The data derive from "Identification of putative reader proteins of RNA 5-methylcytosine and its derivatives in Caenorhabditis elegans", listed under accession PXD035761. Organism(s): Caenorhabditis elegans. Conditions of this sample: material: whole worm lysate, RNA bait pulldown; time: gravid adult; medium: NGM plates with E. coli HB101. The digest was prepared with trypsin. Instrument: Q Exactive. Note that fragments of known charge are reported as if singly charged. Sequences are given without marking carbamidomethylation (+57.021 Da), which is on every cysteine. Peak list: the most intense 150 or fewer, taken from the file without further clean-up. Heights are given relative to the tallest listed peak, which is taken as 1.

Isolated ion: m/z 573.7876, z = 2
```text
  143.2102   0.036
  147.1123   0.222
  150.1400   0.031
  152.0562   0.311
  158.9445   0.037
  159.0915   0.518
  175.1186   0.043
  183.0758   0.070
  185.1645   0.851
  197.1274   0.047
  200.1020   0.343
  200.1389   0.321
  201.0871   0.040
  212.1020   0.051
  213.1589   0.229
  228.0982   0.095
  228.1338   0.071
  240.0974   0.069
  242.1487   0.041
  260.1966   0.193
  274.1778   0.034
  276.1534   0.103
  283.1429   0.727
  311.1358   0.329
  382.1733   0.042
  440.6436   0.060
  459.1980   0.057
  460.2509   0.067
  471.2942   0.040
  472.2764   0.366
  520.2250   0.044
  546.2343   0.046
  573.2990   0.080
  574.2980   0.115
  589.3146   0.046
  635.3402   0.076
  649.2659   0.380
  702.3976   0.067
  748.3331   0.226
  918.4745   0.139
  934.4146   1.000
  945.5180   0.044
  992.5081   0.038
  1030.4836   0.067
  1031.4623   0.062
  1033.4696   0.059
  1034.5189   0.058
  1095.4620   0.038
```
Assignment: IVWVEEDEK [0.99]
PTMs: none
Calculated mass: 1145.5605 Da
Backbone bonds with an ion: 7 of 8
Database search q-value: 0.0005
Protein match: ATP-dependent RNA helicase laf-1 (laf-1, D0PV95)
Protein positions: 470-478
Protein's organism: Caenorhabditis elegans
Measured neutral mass: 1145.561 Da
Order taken from the database: E6-D7
Assignments: 147.1123 is y1; 276.1534 is y2; 520.2250 is y4; 649.2659 is y5; 748.3331 is y6; 934.4146 is y7; 1033.4696 is y8; 213.1589 is b2; 459.1980 is y7-NH3²⁺; 185.1645 is a2; 159.0915 is Imm-W